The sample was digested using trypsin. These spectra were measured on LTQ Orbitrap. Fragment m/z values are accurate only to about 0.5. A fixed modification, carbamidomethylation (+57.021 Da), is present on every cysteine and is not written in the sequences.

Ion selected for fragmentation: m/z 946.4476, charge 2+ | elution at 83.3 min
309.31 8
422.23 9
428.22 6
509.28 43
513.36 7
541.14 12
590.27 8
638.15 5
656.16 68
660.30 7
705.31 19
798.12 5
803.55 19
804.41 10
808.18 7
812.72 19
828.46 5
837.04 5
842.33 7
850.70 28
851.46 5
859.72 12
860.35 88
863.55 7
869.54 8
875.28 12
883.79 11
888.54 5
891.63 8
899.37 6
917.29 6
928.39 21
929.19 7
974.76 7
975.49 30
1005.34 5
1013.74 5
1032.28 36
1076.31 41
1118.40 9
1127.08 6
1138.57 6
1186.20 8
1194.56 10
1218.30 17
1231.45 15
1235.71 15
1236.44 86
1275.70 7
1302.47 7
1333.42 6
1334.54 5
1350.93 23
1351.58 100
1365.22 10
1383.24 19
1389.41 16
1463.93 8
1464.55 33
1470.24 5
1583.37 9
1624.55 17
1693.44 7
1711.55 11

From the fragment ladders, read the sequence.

Converting the precursor at m/z 946.4476 (2+) to neutral mass gives 1890.881 Da.

The y-ion series, read from the C-terminus, with a start of 19.018 (water plus a proton):
y 309.31: +290.29 = residues not identified by this step
y 422.23: +112.92 = L/I
y 509.28: +87.05 = S
y 803.55: +294.27 = a gap that may be F + F, or F + M(+15.99), or M + Y, or M(+15.99) + M(+15.99) (this step gives no order)
y 860.35: +56.80 = G
y 975.49: +115.14 = D
y 1076.31: +100.82 = T
y 1236.44: +160.13 = C(+57.02)
y 1351.58: +115.14 = D
y 1464.55: +112.97 = L/I
y 1624.55: +160.00 = C(+57.02)
Beyond the last y ion, up to the whole peptide (MH+): 267.34 = residues not identified by this step

b series, reading in from the N-terminus, initial value a proton (1.007):
b 428.22: +427.21 = residues not identified by this step
b 541.14: +112.92 = L/I
b 917.29: +376.15 = residues not identified by this step
b 1032.28: +114.99 = D
b 1383.24: +350.96 = residues not identified by this step
b 1583.37: +200.13 = a gap that may be A + E, or L/I + S, or T + V (this step gives no order)
b 1711.55: +128.18 = K/Q
Subtract the last b ion from the whole peptide (MH+, less water): 162.33 = residues not identified by this step

Putting the steps together: [gap 267.34]CLDCTDG[gap 294.27]SL(K/Q)[gap 162.33]. This is not a full sequence. L stands for leucine or isoleucine, which have the same mass.

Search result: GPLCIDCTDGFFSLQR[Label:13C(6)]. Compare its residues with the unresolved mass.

267.34: GPL, 267.158 by calculation
294.27: FF, 294.137 by calculation
162.33: R[Label:13C(6)], 162.121 by calculation
The peptide's calculated mass is 1890.870 Da.

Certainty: 99%
Ions assigned: 309.31 y(2) | 422.23 y(3) | 428.22 b(4) | 509.28 y(4) | 541.14 b(5) | 656.16 y(5) or b(6) | 798.12 b(7)-H2O | 803.55 y(6) | 804.41 y(6) isotope | 812.72 y(13)^2 | 842.33 y(7)-H2O | 860.35 y(7) | 869.54 y(14)^2 | 899.37 b(8)-H2O | 917.29 b(8) | 975.49 y(8) | 1032.28 b(9) | 1076.31 y(9) | 1218.30 b(11)-H2O or y(10)-H2O | 1236.44 y(10) | 1333.42 y(11)-H2O | 1351.58 y(11) | 1383.24 b(12) | 1464.55 y(12) | 1583.37 b(14) | 1624.55 y(13) | 1693.44 b(15)-H2O | 1711.55 b(15)